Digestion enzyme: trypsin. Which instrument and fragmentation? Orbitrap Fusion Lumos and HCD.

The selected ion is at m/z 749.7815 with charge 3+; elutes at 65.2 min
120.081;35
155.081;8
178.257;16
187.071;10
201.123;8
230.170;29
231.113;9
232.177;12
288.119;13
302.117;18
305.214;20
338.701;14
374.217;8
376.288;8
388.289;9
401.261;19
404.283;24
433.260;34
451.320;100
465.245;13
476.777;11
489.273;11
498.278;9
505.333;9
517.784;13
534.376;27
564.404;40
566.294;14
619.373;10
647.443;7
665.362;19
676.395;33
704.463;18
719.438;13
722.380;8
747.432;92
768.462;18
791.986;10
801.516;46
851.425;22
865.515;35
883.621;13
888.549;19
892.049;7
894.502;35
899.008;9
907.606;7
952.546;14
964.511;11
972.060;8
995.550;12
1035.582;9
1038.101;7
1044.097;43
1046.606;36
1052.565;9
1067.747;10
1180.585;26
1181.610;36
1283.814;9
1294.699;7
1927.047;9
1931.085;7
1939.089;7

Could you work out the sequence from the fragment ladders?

Precursor: m/z 749.7815; charge: 3+; neutral mass: 2246.323 Da.

y-ion ladder, read starting at the C-terminus, from H2O plus a proton (19.018):
y1 451.320: +432.302 = K(+304.21)
y2 883.621: +432.301 = K(+304.21)
y4 1067.747: +184.126 = a gap that may be A + L/I (this step gives no order)
y6 1283.814: +216.067 = a gap that may be D + T, or E + S (this step gives no order)
End of the y ladder to MH+: 963.52 = a gap that this step does not resolve

The b series is read from the N-terminus and starts from a proton (1.007):
b1 465.245: +464.238 = C(+57.02) with the terminal +304.21
b2 566.294: +101.049 = T
b3 665.362: +99.068 = V
b4 722.380: +57.018 = G
b5 851.425: +129.045 = E
b6 964.511: +113.086 = L/I
b8 1180.585: +216.074 = a gap that may be D + T, or E + S (this step gives no order)

So far the sequence reads [TMTpro]-C[Carbamidomethyl]TVGEL{216.074}{184.126}K[TMTpro]K[TMTpro], with masses in place of the unread parts. Mass does not tell L from I, so L stands for either.

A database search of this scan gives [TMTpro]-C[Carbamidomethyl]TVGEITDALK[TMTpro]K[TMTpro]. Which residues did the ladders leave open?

The gap of 216.074 is TD, calculated 216.075.
The gap of 184.126 is AL, calculated 184.121.
Calculated mass 2246.313 Da; observed 2246.323 Da.

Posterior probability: 99%
Peaks accounted for: int(TDA) = 288.12, whole tag = 305.21, y(1) = 451.32, b(1) = 465.25, y(4)(2+) = 534.38, b(2) = 566.29, b(3) = 665.36, b(4) = 722.38, y(9)(2+) = 791.99, b(5) = 851.43, y(2) = 883.62, y(11)(2+) = 892.05, b(11)(2+) = 899.01, b(6) = 964.51, y(4) = 1067.75, b(8) = 1180.59, y(6) = 1283.81
Apparently also in the isolation window: [TMTpro]-VTNGAFTGEISPGM[Oxidation]IK[TMTpro] [z=3] - b(2) = 505.33, y(2) = 564.40, b(3) = 619.37, b(4) = 676.40, b(5) = 747.43, y(4) = 768.46, y(5) = 865.52, b(6) = 894.50, y(6) = 952.55, b(7) = 995.55, b(8) = 1052.57, b(9) = 1181.61, b(10) = 1294.70